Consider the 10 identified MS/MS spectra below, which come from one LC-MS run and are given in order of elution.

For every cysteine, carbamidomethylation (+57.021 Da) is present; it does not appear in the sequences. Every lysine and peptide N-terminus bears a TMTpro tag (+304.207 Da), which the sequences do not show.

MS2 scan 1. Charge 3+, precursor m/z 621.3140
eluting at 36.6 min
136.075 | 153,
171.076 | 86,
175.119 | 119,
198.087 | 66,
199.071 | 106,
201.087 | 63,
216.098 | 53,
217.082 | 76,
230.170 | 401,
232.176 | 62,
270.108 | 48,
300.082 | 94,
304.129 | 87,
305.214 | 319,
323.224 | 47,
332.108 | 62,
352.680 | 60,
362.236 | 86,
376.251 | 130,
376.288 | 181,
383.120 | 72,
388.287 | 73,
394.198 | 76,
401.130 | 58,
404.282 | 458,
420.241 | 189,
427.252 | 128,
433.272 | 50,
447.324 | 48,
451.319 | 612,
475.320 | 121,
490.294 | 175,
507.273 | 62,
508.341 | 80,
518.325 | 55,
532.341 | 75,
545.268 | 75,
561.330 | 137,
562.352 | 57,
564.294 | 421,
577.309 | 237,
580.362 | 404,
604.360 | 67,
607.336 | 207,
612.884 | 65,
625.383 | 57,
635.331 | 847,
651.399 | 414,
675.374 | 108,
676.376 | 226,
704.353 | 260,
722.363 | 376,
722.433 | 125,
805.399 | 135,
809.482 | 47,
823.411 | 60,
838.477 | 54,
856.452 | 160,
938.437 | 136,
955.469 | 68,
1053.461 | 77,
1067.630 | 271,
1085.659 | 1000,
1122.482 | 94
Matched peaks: SGA-H2O internal 198.087, SGA internal 216.098, intact tag 305.214, TDD internal 332.108, b1 420.241, y1 451.319, b2 507.273, y2-H2O 562.352, b3 564.294, y2 580.362, a4 607.336, b4 635.331, y3 651.399, b5-H2O 704.353, b5 722.363, y4 722.433, b6-H2O 805.399, b6 823.411, b7 938.437, b8 1053.461, b9-H2O 1122.482
Interpretation: DSGASTDDSAAEK
Match confidence: secure, 99%
Intensity explained: 46%
Backbone bonds with an ion: 12 of 12

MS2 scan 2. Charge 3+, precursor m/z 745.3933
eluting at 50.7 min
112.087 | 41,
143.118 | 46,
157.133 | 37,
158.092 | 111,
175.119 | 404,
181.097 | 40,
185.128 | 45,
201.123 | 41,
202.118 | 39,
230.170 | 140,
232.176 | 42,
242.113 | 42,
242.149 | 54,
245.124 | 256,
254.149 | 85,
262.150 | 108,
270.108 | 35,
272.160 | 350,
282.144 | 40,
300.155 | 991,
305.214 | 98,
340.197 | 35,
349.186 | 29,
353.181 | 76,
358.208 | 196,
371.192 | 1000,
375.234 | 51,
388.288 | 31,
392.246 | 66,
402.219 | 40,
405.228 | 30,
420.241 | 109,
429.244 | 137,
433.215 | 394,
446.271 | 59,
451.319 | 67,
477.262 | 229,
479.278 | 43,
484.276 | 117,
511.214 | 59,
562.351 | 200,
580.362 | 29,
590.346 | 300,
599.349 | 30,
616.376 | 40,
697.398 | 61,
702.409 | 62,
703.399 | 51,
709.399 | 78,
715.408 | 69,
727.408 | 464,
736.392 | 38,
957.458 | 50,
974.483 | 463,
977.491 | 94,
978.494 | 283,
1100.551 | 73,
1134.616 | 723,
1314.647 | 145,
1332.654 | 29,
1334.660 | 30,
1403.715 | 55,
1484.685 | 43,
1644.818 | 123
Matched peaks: immonium R-NH3 112.087, y1-NH3 158.092, y1 175.119, PGS internal 242.113, PGD internal 270.108, intact tag 305.214, a1 392.246, b1 420.241, y5 433.215, b2 477.262, PGSPGD internal 511.214, a3 562.351, b3 590.346, DPGK internal 702.409, b9 1100.551, y9 1134.616, y12 1403.715, y15 1644.818
Interpretation: DGIPGSPGDPGKDGGSGR
Match confidence: probable, 90%
Intensity explained: 33%
Backbone bonds with an ion: 7 of 17

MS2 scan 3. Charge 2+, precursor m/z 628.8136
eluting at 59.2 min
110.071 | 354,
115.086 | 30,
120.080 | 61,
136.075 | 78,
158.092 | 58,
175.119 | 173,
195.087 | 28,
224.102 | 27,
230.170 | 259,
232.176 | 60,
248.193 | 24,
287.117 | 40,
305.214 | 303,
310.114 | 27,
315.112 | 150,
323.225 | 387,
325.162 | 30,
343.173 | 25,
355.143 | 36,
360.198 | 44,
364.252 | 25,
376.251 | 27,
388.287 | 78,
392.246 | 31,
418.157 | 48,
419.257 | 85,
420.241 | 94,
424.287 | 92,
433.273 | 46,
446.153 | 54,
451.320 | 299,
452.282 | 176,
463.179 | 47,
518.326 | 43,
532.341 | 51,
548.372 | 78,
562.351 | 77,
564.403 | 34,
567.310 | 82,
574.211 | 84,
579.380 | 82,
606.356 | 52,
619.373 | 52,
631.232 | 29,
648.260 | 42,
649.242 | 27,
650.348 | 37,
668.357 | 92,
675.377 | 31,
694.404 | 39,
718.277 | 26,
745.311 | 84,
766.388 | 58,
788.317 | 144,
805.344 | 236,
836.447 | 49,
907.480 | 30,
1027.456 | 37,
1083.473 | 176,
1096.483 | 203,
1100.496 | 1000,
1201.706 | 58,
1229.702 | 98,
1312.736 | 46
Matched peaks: immonium F 120.080, y1-NH3 158.092, y1 175.119, intact tag 305.214, y3-NH3 343.173, y3 360.198, a1 424.287, b1 452.282, b3 606.356, b4 766.388, y7-NH3 788.317, y7 805.344
Interpretation: FPGCMQGR
Match confidence: secure, 99%
Intensity explained: 22%
Backbone bonds with an ion: 5 of 7

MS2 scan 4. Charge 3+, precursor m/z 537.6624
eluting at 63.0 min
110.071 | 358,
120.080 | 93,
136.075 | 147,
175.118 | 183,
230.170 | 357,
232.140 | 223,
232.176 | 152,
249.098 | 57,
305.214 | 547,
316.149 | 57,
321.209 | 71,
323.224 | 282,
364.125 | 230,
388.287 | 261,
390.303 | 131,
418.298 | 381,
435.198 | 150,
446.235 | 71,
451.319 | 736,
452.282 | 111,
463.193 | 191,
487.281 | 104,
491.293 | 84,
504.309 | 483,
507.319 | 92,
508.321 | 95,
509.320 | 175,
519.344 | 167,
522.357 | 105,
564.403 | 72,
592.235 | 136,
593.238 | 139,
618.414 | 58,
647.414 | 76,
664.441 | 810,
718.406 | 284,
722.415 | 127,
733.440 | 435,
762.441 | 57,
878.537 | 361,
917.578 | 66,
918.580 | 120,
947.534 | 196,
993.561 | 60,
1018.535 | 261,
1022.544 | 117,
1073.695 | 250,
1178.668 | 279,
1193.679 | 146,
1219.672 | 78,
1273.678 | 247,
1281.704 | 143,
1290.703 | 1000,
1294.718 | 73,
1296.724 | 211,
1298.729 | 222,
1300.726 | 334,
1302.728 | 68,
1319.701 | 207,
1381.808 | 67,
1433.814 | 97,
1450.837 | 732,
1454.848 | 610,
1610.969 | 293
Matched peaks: intact tag 305.214, TVD internal 316.149, a1 390.303, b1 418.298, y1 451.319, b2 519.344, b3 618.414, y3-NH3 647.414, y3 664.441, b4 733.440, y4-NH3 762.441, y5 878.537, b6 947.534, y6 993.561, y8 1193.679, precursor 1610.969
Interpretation: LTVDVDGRK
Match confidence: secure, 99%
Intensity explained: 31%
Backbone bonds with an ion: 6 of 8

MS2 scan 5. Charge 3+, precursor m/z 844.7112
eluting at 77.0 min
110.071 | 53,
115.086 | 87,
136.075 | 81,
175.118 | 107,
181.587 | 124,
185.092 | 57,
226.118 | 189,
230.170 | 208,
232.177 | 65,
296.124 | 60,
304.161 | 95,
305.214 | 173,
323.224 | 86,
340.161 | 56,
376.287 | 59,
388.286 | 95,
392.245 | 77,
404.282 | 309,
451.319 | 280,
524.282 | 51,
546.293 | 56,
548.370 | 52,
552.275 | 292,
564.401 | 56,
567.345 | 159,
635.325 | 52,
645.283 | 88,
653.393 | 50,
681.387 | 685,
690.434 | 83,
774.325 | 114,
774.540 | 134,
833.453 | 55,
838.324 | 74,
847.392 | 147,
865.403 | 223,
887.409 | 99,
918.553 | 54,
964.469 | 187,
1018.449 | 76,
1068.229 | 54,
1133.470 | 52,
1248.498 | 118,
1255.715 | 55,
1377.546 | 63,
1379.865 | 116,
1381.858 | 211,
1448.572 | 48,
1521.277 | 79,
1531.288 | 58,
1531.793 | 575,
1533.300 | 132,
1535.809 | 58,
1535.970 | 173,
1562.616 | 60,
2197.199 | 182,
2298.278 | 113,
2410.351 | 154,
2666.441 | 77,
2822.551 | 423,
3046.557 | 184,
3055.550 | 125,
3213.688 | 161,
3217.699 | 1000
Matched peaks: immonium Y 136.075, y1 175.118, y2 304.161, intact tag 305.214, a1 376.287, b1 404.282, b2 567.345, y5-CH4SO 645.283, a3 653.393, b3 681.387, y6-CH4SO 774.325, y6 838.324, y7-CH4SO 887.409, y8-CH4SO 1018.449, y9-CH4SO 1133.470, y10-CH4SO 1248.498, y11-CH4SO 1377.546, y13-CH4SO 1562.616
Interpretation: VYNPQNAEDDMIEM[Oxidation]EEER
Match confidence: probable, 85%
Intensity explained: 26%
Backbone bonds with an ion: 6 of 17

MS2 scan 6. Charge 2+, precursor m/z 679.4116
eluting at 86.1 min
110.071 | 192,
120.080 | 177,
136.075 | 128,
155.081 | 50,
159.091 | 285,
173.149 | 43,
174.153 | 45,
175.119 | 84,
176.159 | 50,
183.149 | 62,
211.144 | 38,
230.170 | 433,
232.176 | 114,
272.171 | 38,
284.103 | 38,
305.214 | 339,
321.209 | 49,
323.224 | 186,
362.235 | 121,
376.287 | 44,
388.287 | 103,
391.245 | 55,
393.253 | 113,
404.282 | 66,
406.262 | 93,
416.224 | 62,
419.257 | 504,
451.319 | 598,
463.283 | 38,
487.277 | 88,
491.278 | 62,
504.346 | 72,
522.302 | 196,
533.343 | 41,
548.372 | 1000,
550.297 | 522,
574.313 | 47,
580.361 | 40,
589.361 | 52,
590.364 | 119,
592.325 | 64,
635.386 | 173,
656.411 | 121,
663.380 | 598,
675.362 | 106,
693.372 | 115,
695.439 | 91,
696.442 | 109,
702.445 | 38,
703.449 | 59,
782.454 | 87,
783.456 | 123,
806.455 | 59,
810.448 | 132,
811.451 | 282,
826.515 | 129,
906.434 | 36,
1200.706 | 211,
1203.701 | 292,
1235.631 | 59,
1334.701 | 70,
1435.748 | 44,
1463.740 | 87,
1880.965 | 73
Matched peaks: immonium F 120.080, intact tag 305.214, b1 362.235, b2 419.257, y1 451.319, a3 522.302, y2 548.372, b3 550.297, a4 635.386, b4 663.380, y3 695.439, a5 782.454, b5 810.448
Interpretation: GGMLFPK
Match confidence: secure, 99%
Intensity explained: 48%
Backbone bonds with an ion: 6 of 6

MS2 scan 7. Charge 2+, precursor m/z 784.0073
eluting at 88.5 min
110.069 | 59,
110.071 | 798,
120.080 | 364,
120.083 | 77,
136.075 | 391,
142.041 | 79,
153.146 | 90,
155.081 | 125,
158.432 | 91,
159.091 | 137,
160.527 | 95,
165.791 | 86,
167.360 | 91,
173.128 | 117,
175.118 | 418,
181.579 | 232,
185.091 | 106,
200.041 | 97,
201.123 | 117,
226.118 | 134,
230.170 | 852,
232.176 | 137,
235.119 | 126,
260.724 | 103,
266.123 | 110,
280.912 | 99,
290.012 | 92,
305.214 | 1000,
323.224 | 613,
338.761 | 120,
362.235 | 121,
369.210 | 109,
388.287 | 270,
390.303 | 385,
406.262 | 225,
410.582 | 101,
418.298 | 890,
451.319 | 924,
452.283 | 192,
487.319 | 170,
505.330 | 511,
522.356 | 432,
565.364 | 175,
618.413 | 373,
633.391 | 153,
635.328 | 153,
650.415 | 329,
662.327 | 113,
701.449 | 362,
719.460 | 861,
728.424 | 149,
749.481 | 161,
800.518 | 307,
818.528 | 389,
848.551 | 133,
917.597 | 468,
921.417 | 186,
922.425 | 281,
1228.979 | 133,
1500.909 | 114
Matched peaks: SI-CO internal 173.128, SI internal 201.123, intact tag 305.214, a1 390.303, b1 418.298, y1 451.319, b2-H2O 487.319, b2 505.330, y2 522.356, b3 618.413, y3-NH3 633.391, y3 650.415, b4-H2O 701.449, b4 719.460, y4 749.481, b5-H2O 800.518, b5 818.528, y5 848.551, b6 917.597
Interpretation: LSITVVQAK
Match confidence: secure, 99%
Intensity explained: 50%
Backbone bonds with an ion: 8 of 8

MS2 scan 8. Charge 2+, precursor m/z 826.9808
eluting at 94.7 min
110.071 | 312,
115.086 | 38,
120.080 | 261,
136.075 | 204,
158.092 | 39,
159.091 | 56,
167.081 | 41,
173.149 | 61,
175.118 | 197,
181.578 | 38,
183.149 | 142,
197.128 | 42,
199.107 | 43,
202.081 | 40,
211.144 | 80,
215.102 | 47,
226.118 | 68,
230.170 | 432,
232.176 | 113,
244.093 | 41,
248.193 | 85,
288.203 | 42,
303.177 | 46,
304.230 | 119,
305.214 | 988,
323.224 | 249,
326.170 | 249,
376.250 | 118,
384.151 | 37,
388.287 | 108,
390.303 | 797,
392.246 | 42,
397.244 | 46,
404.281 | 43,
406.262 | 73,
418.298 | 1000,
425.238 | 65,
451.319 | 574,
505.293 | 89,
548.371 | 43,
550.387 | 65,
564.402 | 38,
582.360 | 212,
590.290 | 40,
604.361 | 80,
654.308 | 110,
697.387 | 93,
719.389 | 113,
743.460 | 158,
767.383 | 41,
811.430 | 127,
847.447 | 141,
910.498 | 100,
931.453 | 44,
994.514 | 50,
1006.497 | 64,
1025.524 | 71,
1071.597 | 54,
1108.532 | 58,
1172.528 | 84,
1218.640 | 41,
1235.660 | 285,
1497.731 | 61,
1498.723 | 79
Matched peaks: intact tag 305.214, PLD internal 326.170, a1 390.303, b1 418.298, PLDV internal 425.238, y1 451.319, y2 582.360, PLDVND internal 654.308, y3 697.387, b4 743.460, y4 811.430, y5 910.498, y6 1025.524, b7 1071.597, y8-NH3 1218.640, y8 1235.660
Interpretation: IPLDVNDMK
Match confidence: secure, 99%
Intensity explained: 53%
Backbone bonds with an ion: 7 of 8

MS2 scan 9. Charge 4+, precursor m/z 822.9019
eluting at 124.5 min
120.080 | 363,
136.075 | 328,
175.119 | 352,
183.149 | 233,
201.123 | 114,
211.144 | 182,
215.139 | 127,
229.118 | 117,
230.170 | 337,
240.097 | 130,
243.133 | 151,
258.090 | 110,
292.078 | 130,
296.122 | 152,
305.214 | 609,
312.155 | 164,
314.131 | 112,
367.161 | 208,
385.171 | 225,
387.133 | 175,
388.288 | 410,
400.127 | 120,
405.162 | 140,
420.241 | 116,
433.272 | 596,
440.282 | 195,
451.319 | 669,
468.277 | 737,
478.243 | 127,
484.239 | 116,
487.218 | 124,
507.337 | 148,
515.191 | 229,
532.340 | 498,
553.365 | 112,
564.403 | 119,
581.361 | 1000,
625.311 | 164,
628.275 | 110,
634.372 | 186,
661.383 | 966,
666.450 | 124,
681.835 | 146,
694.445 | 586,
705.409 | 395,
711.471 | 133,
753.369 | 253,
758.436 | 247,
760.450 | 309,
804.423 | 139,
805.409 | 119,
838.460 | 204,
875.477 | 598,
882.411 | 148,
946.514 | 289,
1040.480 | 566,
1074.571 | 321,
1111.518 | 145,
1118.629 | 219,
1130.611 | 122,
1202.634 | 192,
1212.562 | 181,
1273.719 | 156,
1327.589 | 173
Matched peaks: immonium F 120.080, y1 175.119, intact tag 305.214, CML internal 405.162, b1 433.272, y4 478.243, b2 532.340, y5 625.311, b3 661.383, y6 753.369, b4 760.450, b5 875.477, y7 882.411, b6 946.514, y9 1040.480, b7 1074.571, y10 1111.518, b8 1202.634, y11 1212.562, y12 1327.589
Interpretation: QVEVDAQQCMLEILDTAGTEQFTAMR
Match confidence: secure, 99%
Intensity explained: 41%
Backbone bonds with an ion: 17 of 25

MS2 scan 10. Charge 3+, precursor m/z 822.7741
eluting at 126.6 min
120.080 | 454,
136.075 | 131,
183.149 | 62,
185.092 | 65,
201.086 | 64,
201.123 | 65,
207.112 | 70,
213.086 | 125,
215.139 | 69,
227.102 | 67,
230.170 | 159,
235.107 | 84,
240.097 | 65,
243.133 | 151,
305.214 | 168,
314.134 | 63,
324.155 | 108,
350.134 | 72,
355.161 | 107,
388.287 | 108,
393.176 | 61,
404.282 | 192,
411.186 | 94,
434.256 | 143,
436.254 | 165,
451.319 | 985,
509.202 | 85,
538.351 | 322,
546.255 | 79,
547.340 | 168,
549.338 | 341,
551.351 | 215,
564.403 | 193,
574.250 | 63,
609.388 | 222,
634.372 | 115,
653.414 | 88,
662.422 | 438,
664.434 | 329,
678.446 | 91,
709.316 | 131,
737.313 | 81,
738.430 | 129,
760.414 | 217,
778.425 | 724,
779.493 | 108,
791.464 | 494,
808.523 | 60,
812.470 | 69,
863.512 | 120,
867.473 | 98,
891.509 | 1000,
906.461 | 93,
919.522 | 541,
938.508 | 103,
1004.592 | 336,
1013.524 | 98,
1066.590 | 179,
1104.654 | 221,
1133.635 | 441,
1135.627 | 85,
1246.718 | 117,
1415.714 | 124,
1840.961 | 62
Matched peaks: immonium F 120.080, intact tag 305.214, SFD internal 350.134, b1 436.254, y1 451.319, y2 538.351, b2 549.338, y3 609.388, b3 662.422, y4 738.430, b4 791.464, y5 867.473, b5 919.522, y6 938.508, b6 1066.590, b9 1415.714
Interpretation: MLLEQFSFDIAEEASK
Match confidence: secure, 99%
Intensity explained: 39%
Backbone bonds with an ion: 13 of 15

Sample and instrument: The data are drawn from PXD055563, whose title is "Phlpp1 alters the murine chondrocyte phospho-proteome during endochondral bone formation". Sample species: Mus musculus. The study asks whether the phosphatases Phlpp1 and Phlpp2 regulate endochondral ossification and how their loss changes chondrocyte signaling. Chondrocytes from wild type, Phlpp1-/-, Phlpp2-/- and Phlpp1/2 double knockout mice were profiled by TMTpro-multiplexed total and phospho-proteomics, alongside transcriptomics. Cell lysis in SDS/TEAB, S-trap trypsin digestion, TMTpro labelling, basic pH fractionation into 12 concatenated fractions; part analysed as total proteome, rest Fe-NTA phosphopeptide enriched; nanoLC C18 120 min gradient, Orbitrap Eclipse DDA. Sample details: material: chondrocytes; extract: total protein (unenriched); fraction: 09. Enzyme used for proteolysis: trypsin.